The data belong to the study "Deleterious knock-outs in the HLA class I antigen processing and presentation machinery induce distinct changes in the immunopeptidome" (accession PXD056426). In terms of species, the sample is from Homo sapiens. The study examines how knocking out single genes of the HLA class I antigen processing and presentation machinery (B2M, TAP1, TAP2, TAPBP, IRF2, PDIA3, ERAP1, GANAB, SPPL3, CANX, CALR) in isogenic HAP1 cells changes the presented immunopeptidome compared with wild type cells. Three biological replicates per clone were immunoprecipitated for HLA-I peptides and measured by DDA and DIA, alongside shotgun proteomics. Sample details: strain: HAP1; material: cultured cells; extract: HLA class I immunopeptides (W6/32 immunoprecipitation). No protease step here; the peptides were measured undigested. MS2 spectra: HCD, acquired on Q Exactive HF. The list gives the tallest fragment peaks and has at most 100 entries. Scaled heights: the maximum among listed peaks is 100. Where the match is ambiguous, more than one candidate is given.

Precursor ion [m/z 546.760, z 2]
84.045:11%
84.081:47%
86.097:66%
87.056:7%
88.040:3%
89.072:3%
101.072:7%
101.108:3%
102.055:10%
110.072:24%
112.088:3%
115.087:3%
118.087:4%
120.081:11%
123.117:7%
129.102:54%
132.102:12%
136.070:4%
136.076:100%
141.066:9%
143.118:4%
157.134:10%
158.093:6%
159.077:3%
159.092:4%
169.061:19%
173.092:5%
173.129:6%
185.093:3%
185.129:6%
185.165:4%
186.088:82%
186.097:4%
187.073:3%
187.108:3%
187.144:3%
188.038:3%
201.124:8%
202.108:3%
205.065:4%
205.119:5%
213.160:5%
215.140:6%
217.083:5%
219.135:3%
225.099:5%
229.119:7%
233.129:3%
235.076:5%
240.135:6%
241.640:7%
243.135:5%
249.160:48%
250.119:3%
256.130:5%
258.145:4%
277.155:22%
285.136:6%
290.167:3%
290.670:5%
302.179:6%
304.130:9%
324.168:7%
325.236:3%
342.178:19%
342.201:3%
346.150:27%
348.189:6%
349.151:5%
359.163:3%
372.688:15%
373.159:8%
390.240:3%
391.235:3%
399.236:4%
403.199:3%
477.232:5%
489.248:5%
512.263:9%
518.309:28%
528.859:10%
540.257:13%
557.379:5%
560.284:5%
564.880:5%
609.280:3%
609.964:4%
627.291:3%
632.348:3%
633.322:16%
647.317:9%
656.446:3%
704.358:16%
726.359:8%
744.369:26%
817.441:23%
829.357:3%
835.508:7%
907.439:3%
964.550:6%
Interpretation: ANYPSAFHSV
Posterior probability: 0.99
Modified residues: none; Chemical formula: C50H69N13O15; Theoretical neutral mass: 1091.5036 Da; Share of listed intensity explained: 36%; Backbone bonds with an ion: 8 of 9; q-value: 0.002; Protein match: DDB1- and CUL4-associated factor 5 (DCAF5, Q96JK2); Precursor neutral mass: 1091.505 Da; Order not fixed by the main ion series: A1-N2
Peak labels: immonium N 87.056, immonium H 110.072, y1 118.087, immonium F 120.081, immonium Y 136.076, a2 158.093, b2-NH3 169.061, b2 186.088, y2-H2O 187.108, y2 205.119, int PSA 256.130, y3-H2O 324.168, y3 342.178, b3 349.151, y7²⁺ 372.688, int PSAF 403.199, y4 489.248, int PSAFH 540.257, y5 560.284, int PSAFHS 627.291, y6 647.317, y7-H2O 726.359, y7 744.369, y8 907.439